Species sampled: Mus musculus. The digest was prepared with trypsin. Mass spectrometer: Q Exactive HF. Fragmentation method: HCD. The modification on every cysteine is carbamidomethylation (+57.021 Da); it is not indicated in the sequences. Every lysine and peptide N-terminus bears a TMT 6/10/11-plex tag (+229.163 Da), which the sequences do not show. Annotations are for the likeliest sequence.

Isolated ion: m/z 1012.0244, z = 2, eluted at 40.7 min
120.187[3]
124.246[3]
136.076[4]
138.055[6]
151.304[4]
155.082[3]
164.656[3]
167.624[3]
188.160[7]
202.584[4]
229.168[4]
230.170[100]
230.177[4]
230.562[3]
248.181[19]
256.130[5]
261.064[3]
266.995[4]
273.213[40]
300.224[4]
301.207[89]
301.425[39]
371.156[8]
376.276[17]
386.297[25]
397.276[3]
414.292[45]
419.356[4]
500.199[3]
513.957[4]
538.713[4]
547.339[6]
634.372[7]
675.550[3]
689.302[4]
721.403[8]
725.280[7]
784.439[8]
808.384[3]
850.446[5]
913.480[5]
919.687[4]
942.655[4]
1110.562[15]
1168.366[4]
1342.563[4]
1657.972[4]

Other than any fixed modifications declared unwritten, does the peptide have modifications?
The answer is no.

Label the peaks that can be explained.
{"Y immonium": 136.076, "int(PG)": 155.082, "intact tag": 230.170, "int(PGT)": 256.130, "a1": 273.213, "b1": 301.207, "int(PGTD)": 371.156, "y1": 376.276, "a2": 386.297, "b2": 414.292, "int(PGTDE)": 500.199, "y3": 547.339, "y4": 634.372, "y5": 721.403, "b6": 784.439, "y6": 850.446, "b7": 913.480, "y8": 1110.562}

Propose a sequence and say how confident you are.
ALPGTDEPYESSGNK
Match confidence: confident, 99%

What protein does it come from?
Intraflagellar transport protein 88 homolog (Ift88, Q61371), residues 768 to 782.

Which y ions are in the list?
y1, y3, y4, y5, y6 and y8.

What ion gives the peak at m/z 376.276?
The ion at m/z 376.276 is y1, corresponding to the last residue (K), charge 1+.